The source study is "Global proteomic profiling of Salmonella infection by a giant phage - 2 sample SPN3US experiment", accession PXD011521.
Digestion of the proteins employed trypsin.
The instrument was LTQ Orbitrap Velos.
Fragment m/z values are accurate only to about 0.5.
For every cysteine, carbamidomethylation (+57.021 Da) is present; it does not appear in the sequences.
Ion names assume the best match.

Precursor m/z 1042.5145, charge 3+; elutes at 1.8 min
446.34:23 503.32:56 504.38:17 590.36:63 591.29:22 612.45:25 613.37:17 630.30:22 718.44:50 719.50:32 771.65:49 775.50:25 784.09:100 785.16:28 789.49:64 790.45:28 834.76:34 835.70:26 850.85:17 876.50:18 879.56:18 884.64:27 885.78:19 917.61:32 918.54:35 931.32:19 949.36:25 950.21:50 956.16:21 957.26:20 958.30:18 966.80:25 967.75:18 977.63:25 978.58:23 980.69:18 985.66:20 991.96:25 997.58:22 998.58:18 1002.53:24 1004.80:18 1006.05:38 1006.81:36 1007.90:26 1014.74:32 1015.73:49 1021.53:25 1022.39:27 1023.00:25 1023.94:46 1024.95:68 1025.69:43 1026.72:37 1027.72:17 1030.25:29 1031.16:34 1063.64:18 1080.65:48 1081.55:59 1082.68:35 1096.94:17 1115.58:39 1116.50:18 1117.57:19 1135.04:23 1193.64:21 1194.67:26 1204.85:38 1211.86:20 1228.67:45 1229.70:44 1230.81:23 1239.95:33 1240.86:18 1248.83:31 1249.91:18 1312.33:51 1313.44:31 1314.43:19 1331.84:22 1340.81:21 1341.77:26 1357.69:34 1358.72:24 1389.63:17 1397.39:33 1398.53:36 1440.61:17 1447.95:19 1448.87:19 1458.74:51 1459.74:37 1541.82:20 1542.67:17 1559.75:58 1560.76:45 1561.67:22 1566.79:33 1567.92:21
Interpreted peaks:
- y_4, 446.34
- y_5, 503.32
- y_6, 590.36
- y_7, 718.44
- y_8, 789.49
- y_9, 918.54
- y_10, 1081.55
- y_11, 1194.67
- y_12, 1341.77
- y_14, 1566.79
- y_14++, 784.09
- y_15++, 834.76
- y_17++, 949.36
- y_18++, 1006.05
- y_22++, 1248.83
- b_6, 630.30
- b_9, 1002.53
- b_10, 1115.58
- b_11, 1228.67
- b_12, 1357.69
- b_13, 1458.74
- b_14, 1559.75
- b_17++, 966.80
- b_18++, 1023.00
- b_21++, 1204.85
- b_23++, 1312.33
- b_24++, 1340.81
- b_25++, 1397.39
- b_26++, 1447.95
- b_14-H2O, 1541.82
- b_14-H2O++, 771.65
- b_24-H2O++, 1331.84
- y_5 M+1, 504.38
- y_6 M+1, 591.29
- y_8 M+1, 790.45
- y_10 M+1, 1082.68
- b_10 M+1, 1116.50
- b_11 M+1, 1229.70
- b_12 M+1, 1358.72
- b_13 M+1, 1459.74
- b_14-H2O M+1, 1542.67
- b_14 M+1, 1560.76
- y_14 M+1, 1567.92
Top candidate: ELGSNEPFQLLETTPQFIYQ(deam)AQSGLTGR (prob. 0.90) or ELGSNEPFQLLETTPQ(deam)FIYQAQSGLTGR (prob. 0.05)
Positional isomers that this scan does not fully resolve.
PTMs: deamidation on Q20 | Molecular formula: C139H213N35O47 | Precursor mass error: -4.4 ppm | Intensity explained: 51% | Measured neutral mass: 3124.522 Da | Residues the ladder does not order: E1-E6, P7-Q9, P15-Q16, G27-R28